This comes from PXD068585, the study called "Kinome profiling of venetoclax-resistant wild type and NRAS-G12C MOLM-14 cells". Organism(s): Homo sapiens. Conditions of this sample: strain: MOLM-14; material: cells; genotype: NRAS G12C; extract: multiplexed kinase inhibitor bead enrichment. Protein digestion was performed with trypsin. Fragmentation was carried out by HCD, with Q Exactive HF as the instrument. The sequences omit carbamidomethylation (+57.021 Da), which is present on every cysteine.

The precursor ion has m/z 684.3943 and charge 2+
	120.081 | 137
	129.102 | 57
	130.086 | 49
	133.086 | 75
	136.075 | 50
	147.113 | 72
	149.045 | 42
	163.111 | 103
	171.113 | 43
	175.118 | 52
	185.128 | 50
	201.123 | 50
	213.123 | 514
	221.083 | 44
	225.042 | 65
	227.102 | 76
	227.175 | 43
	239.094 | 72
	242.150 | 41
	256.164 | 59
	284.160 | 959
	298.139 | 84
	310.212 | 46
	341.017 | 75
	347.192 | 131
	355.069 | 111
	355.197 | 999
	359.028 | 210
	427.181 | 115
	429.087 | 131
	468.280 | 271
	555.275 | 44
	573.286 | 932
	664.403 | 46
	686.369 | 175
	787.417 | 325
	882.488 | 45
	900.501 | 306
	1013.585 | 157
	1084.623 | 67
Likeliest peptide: (+42.01)-AVAALLTIPEAEK
Probability: 0.90
Elemental formula: C62H106N14O20 | Calculated mass: 1366.7708 Da | Protein match: Cullin-associated NEDD8-dissociated protein 1 (CAND1, Q86VP6) | Measured neutral mass: 1366.774 Da
What each peak is: {"y_1 +K": 147.113, "y_3 +AE": 347.192, "y_5 +PE": 573.286, "y_6 +I": 686.369, "y_7 +T": 787.417, "y_8 +L": 900.501, "y_9 +L": 1013.585, "y_10 +A": 1084.623, "b_2 +(+42.01)-AV": 213.123, "b_3 +A": 284.160, "b_4 +A": 355.197, "b_5 +L": 468.280, "y_1-H2O": 129.102, "y_1-NH3": 130.086, "y_5-H2O": 555.275, "y_8-H2O": 882.488, "b_7-H2O": 664.403, "a_2": 185.128, "a_3": 256.164, "VA internal": 171.113, "PE internal": 227.102, "LL internal": 227.175, "VAA internal": 242.150, "PEA internal": 298.139, "PEAE internal": 427.181}